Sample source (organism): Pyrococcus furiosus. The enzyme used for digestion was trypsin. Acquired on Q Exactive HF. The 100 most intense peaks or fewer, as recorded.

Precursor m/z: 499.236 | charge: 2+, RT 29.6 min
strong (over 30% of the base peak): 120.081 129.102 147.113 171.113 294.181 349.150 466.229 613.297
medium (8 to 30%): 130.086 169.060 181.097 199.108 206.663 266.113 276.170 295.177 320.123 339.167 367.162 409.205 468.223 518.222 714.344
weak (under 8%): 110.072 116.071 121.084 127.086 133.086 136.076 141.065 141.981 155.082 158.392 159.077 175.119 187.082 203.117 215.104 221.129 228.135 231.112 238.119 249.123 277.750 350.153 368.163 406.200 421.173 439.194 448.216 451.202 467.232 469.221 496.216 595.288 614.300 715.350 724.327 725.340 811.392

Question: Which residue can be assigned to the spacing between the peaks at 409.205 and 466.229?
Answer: Gap: 57.024 | Match: glycine (G) | Residue mass: 57.021

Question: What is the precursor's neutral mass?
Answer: With 1.00728 as the proton mass, (m/z − 1.00728) × 2 = 996.457 Da.

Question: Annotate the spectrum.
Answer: 147.11 -> y1; 294.18 -> y2; 409.21 -> y3; 466.23 -> y4; 613.30 -> y5; 714.34 -> y6; 811.39 -> y7; 406.20 -> y7++; 129.10 -> y1-H2O; 130.09 -> y1-NH3; 276.17 -> y2-H2O; 448.22 -> y4-H2O; 595.29 -> y5-H2O; 169.06 -> b2-H2O; 266.11 -> b3-H2O; 367.16 -> b4-H2O; 159.08 -> a2; 127.09 -> internal GP-CO; 155.08 -> internal GP; 171.11 -> internal PT-CO; 181.10 -> internal PT-H2O; 199.11 -> internal PT; 221.13 -> internal TF-CO; 231.11 -> internal TF-H2O; 249.12 -> internal TF; 320.12 -> internal FGD; 421.17 -> internal TFGD; 518.22 -> internal PTFGD; 120.08 -> imm(F); 121.08 -> imm(F) isotope; 368.16 -> b4-H2O isotope; 467.23 -> y4 isotope; 614.30 -> y5 isotope; 715.35 -> y6 isotope

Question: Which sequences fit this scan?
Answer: {"EGPTFGDFK": "99%"}

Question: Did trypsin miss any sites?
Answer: Missed sites: 0.